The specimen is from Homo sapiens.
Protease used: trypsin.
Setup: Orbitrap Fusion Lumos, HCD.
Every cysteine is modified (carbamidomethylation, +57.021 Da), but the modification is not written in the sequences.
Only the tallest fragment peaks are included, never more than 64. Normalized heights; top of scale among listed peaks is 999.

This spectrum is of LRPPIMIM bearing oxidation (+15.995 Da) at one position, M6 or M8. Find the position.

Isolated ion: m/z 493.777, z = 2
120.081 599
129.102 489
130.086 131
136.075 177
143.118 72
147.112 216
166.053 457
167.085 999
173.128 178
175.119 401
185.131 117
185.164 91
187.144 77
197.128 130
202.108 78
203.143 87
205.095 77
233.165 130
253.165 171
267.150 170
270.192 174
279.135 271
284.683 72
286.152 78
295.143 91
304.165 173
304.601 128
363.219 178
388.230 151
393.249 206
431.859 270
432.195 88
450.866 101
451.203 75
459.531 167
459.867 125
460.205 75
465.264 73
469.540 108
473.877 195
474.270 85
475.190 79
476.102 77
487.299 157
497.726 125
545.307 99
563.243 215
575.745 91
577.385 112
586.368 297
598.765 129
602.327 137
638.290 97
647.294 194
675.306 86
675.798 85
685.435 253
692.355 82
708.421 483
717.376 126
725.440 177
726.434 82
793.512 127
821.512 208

It sits on M8: LRPPIMIM(+15.99). The ion evidence from y1 at 166.053, y2 at 279.135 and b6 at 708.421 matches a modified M8 and not a modification on M6.

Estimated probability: 0.95
Peak annotations: 166.053 -> y1; 253.165 -> b2-NH3; 270.192 -> b2; 279.135 -> y2; 577.385 -> b5; 708.421 -> b6; 717.376 -> y6; 793.512 -> a7; 821.512 -> b7